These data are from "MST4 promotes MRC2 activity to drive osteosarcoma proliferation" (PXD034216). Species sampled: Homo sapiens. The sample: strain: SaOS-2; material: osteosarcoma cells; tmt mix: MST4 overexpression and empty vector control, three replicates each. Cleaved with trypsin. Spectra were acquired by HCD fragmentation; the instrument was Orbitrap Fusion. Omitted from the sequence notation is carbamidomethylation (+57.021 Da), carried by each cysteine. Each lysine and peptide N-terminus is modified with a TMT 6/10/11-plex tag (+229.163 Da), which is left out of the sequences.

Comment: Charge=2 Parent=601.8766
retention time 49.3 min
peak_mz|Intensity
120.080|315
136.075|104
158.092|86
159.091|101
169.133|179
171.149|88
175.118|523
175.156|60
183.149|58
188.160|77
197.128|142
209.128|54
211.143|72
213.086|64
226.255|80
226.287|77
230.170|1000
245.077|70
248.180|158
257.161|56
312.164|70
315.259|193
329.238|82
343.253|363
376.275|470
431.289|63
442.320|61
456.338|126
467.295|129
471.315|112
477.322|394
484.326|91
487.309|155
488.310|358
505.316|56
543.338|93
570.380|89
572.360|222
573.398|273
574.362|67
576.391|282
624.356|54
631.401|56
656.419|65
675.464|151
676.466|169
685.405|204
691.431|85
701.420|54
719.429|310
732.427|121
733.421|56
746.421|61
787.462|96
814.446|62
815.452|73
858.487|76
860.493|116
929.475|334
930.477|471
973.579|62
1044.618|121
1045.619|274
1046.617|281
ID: LQTFPLVR [95%]
Chemical formula: C54[13C]4H96N13[15N]O13; Explained intensity: 37%; Bonds covered: 5 of 7; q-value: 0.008; Species: Homo sapiens; Observed mass: 1201.739 Da
Peak identities:
imm(F)	120.080
y1-NH3	158.092
y1	175.118
whole tag	230.170
y2-NH3	257.161
a1	315.259
b1	343.253
y4-NH3	467.295
b2	471.315
y4	484.326
b3	572.360
y5	631.401
a4	691.431
b4-H2O	701.420
b4	719.429
y6	732.427
y7	860.493